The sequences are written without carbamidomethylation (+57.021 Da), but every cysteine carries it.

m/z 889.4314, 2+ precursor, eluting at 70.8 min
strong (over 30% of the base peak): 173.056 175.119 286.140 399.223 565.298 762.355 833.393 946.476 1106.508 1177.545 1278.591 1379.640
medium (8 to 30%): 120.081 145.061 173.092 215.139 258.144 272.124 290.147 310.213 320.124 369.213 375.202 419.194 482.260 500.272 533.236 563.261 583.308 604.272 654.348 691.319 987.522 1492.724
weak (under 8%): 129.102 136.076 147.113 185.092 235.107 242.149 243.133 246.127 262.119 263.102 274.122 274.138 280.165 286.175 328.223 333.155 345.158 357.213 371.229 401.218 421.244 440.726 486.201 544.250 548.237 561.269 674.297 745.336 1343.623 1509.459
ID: [+43.0058]-EILTTACLAAQCIDR, confident, 99%
Chemical formula: C72H124N22O26S2 | Calculated monoisotopic mass: 1776.8499 Da | Matched intensity: 76% | Residues whose order the peaks leave open: C12-I13
Annotated peaks: b2 (286.140); y9 (1106.508); y12 (1379.640); b1 (173.056); y7 (833.393); y11 (1278.591); y10 (1177.545); b3 (399.223); y6 (762.355); y1 (175.119); y8 (946.476); y5 (691.319); b5-H2O (583.308); a2 (258.144); y4 (563.261); b4 (500.272); y13 (1492.724); int ILT-H2O (310.213); b4-H2O (482.260); int LT (215.139); y2 (290.147); b6-H2O (654.348); int TA (173.092); a1 (145.061); int ACL (345.158); y5-NH3 (674.297); int ILT (328.223); int CL (274.122); a3 (371.229); y6-NH3 (745.336); int CL-CO (246.127); int TTA (274.138)

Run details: Taxon: Homo sapiens. The proteins underwent trypsin digestion. Peptides were fragmented with HCD.